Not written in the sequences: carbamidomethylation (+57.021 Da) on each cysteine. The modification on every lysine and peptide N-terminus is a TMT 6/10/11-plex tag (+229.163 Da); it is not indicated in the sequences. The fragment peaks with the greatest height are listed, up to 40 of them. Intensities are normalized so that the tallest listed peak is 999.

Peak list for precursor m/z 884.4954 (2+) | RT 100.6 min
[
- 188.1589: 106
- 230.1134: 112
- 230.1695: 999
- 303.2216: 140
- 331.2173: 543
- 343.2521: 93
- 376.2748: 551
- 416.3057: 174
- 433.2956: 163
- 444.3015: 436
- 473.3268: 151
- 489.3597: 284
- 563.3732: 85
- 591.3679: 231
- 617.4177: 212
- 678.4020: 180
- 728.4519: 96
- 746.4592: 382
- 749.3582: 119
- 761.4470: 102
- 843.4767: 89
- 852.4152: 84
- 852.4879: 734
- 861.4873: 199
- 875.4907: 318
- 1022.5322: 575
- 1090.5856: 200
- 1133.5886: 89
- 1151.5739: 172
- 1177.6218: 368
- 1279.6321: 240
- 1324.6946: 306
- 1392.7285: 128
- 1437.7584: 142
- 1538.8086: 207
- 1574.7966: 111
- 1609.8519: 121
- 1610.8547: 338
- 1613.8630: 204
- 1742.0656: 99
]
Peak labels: [(376.2748, "y1"), (489.3597, "y2"), (617.4177, "y3"), (746.4592, "y4"), (861.4873, "y5"), (1090.5856, "y7"), (1177.6218, "y8"), (1324.6946, "y9"), (331.2173, "b1"), (444.3015, "b2"), (591.3679, "b3"), (678.4020, "b4"), (1022.5322, "b7"), (1151.5739, "b8"), (1279.6321, "b9"), (1392.7285, "b10"), (728.4519, "y4-H2O"), (843.4767, "y5-H2O"), (303.2216, "a1"), (416.3057, "a2"), (563.3732, "a3"), (875.4907, "parent-H2O^2"), (230.1134, "int(TQ)"), (230.1695, "intact tag")]
Suggested sequence: TIFSTQDEQLK
Reliability: 99%
Modifications: only the fixed ones
Molecular formula: C73[13C]8H132N16[15N]2O25
Mass error: -3.3 ppm
Cleavages seen: 9 of 10
Source protein: Phytanoyl-CoA dioxygenase domain-containing protein 1 (PHYHD1, A0ABI8AJ49)
Location: 51-61
Protein's organism: Felis catus
Measured neutral mass: 1766.976 Da
Order taken from the database: T5-Q6

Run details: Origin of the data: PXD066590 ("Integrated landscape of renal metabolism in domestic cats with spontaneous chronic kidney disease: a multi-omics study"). Organism: Felis catus. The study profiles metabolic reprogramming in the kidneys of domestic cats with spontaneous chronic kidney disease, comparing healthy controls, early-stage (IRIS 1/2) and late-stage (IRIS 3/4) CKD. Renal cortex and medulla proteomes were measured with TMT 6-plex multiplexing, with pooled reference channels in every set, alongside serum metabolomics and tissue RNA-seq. The sample: material: kidney cortex. Protease: trypsin. Which instrument? Orbitrap Fusion Lumos.